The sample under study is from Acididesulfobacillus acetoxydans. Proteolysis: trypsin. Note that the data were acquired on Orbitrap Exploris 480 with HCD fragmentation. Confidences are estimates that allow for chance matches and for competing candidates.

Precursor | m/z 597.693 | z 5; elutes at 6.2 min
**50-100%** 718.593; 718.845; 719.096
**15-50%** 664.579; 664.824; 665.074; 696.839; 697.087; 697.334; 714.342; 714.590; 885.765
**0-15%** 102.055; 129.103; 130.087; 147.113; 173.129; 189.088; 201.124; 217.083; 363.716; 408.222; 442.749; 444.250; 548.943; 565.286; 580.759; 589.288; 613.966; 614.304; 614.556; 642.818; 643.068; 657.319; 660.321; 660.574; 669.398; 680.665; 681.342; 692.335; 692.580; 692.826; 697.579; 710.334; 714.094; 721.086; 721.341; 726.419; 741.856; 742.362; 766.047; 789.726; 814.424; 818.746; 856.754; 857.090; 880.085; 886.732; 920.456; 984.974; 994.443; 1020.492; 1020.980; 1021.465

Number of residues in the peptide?
Residues: 31.

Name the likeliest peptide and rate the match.
1. ISESNSAAGKAEGSGRPAEDGESAGPKPAEK (near certain)

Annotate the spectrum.
147.113 = y1+, 444.250 = y4+, 669.398 = y6+, 726.419 = y7+, 363.716 = y7++, 442.749 = y9++, 741.856 = y15++, 920.456 = y19++, 613.966 = y19+++, 984.974 = y20++, 1020.492 = y21++, 680.665 = y21+++, 742.362 = y23+++, 766.047 = y24+++, 789.726 = y25+++, 818.746 = y26+++, 856.754 = y27+++, 885.765 = y28+++, 201.124 = b2+, 880.085 = b28+++, 129.103 = y1-H2O+, 130.087 = y1-NH3+, 664.824 = b15-H2O++, 173.129 = a2+, 102.055 = Imm-E, 614.304 = y19+++ 13C, 857.090 = y27+++ 13C

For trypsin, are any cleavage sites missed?
Yes, 1: after K10.